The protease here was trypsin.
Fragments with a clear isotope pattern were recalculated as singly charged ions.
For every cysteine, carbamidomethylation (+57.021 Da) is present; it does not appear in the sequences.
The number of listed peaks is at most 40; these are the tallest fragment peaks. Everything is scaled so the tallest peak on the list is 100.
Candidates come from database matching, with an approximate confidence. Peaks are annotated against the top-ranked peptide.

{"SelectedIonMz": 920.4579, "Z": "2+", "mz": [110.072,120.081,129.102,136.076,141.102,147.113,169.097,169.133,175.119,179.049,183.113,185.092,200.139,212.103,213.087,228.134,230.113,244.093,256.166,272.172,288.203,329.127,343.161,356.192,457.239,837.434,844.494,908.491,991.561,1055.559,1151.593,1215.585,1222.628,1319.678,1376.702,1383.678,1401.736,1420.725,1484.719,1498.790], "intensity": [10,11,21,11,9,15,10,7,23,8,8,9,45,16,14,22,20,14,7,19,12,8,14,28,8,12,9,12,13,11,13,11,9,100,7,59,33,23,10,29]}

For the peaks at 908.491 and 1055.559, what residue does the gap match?
They sit 147.068 apart, and that matches phenylalanine (F) (residue mass 147.068).

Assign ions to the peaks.
175.119 is y1 +R; 288.203 is y2 +L; 908.491 is y8; 1055.559 is y9 +F; 1215.585 is y10 +C; 1383.678 is y12 +PA; 1484.719 is y13 +T; 228.134 is b2 +NL; 356.192 is b3 +Q; 457.239 is b4 +T; 844.494 is y8-64; 991.561 is y9-64; 1151.593 is y10-64; 1222.628 is y11-64; 1319.678 is y12-64; 1420.725 is y13-64; 200.139 is a2; 329.127 is int PAC; 120.081 is imm. F

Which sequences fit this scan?
NLQTPACFTM(+15.99)STALLR (confidence 99%)

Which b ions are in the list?
b2, b3 and b4.

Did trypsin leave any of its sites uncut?
Missed cleavages: none.